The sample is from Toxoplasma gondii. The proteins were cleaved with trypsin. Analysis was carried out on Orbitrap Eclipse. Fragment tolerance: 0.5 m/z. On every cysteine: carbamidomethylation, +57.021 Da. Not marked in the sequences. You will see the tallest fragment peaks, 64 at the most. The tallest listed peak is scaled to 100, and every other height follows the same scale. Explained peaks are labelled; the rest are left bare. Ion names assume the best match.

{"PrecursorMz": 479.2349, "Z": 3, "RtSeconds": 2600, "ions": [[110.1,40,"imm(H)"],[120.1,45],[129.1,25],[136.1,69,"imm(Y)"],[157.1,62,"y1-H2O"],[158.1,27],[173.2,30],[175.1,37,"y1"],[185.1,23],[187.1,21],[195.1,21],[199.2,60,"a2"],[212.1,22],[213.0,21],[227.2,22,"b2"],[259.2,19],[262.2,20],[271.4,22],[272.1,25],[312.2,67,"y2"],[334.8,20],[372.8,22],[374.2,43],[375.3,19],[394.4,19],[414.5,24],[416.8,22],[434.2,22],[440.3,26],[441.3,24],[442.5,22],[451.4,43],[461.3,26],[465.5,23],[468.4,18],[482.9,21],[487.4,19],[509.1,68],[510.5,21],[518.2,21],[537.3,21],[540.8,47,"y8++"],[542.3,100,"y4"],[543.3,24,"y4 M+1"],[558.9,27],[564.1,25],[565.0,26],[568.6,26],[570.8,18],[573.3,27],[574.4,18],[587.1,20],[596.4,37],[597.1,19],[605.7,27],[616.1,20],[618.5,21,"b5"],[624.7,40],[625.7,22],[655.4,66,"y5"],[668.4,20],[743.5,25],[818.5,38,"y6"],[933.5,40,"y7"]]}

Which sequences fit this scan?
* LLEM(+15.99)DYLTEHR (prob. 99%)

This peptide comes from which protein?
Uncharacterized protein (TGME49_297810, A0A125YGW7), residues 116 to 126.

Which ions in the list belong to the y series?
y1, y2, y4, y5, y6, y7 and y8.

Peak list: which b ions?
b2 and b5.

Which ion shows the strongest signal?
m/z 542.3 is y4: the last 4 residues (TEHR), charge 1+.